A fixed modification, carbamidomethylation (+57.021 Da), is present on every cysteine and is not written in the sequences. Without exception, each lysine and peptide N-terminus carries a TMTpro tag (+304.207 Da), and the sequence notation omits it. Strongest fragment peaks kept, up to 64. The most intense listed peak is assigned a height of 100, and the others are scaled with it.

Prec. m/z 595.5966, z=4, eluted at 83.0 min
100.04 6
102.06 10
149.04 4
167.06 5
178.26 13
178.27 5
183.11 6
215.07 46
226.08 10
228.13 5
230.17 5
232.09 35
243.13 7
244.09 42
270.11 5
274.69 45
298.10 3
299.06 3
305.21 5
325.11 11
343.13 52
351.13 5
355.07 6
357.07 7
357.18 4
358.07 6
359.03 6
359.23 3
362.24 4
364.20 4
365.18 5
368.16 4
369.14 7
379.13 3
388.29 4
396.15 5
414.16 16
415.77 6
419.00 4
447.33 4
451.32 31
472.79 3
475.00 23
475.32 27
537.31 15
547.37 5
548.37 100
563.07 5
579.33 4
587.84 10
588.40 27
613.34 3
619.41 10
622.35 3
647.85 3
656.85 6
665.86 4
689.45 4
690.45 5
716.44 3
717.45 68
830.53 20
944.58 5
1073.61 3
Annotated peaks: 102.06 -> Imm-E; 226.08 -> internal-NE-H2O; 228.13 -> internal-IN; 243.13 -> internal-LE; 244.09 -> internal-NE; 274.69 -> y2(2+); 305.21 -> tag ion; 357.18 -> internal-EIN; 362.24 -> b1; 447.33 -> a2; 451.32 -> y1; 475.32 -> b2; 548.37 -> y2; 588.40 -> b3; 619.41 -> y3; 689.45 -> a4; 690.45 -> y4; 717.45 -> b4; 830.53 -> b5; 944.58 -> b6; 1073.61 -> b7
What it could be:
1. GILEINETSSVLEAAPK (0.99)
Mods: only the fixed ones
Calculated monoisotopic mass: 2378.3554 Da
Error: +0.8 ppm
Backbone bonds with an ion: 11 of 16
Observed mass: 2378.357 Da

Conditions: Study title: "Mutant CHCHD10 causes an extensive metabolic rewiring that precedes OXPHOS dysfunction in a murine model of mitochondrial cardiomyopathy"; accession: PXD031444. The sample was prepared from Mus musculus. Conditions of this sample: material: heart. The digestion used trypsin. Recorded with HCD fragmentation (instrument: Orbitrap Fusion Lumos).